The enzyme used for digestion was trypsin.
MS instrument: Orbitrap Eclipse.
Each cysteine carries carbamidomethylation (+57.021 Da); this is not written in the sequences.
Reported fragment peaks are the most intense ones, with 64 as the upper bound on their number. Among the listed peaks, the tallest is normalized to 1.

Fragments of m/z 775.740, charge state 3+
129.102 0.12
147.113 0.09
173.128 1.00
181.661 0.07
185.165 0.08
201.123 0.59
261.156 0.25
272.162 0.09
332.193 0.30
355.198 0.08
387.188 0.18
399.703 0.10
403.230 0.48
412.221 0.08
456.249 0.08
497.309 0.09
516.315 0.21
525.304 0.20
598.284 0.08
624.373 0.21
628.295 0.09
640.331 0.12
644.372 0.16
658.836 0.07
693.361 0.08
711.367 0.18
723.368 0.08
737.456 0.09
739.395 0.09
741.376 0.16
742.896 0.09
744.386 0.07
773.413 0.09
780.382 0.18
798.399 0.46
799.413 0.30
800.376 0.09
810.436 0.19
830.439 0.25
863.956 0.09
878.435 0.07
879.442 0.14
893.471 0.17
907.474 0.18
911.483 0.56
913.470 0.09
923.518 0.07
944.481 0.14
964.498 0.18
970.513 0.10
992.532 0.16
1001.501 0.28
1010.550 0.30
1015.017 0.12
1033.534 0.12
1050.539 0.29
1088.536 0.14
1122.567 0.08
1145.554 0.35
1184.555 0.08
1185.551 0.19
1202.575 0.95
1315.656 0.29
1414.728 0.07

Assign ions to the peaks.
- a(2), 173.128
- y(13), 1202.575
- b(2), 201.123
- b(10), 911.483
- y(4), 403.230
- b(9), 798.399
- y(12), 1145.554
- y(3), 332.193
- b(11), 1010.550
- y(14), 1315.656
- y(10), 1001.501
- y(8), 830.439
- y(2), 261.156
- y(5), 516.315
- internal-PGSLGI, 525.304
- y(13)-17, 1185.551
- b(4), 387.188
- b(9)-18, 780.382
- b(10)-18, 893.471
- b(11)-18, 992.532
- b(8), 741.376
- y(6), 644.372
- y(11), 1088.536
- y(9), 944.481
- y(1)-18, 129.102
- b(3), 272.162
- y(7), 773.413
- y(1), 147.113
- b(7), 628.295
- y(13)-18, 1184.555
- internal-PGSLG, 412.221
- b(8)-18, 723.368
- internal-PGSL, 355.198
- y(15), 1414.728

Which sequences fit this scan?
  TVADPGSLGIVLGGSGNGEQIAANK | 99%

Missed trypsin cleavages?
No missed cleavages.

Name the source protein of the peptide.
Ribose-5-phosphate isomerase B (rpiB, P9WKD7), residues 57 to 81.

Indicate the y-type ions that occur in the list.
y1, y2, y3, y4, y5, y6, y7, y8, y9, y10, y11, y12, y13, y14 and y15.

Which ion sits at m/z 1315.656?
The peak at m/z 1315.656 is y(14): the last 14 residues (LGGSGNGEQIAANK), charge 1+.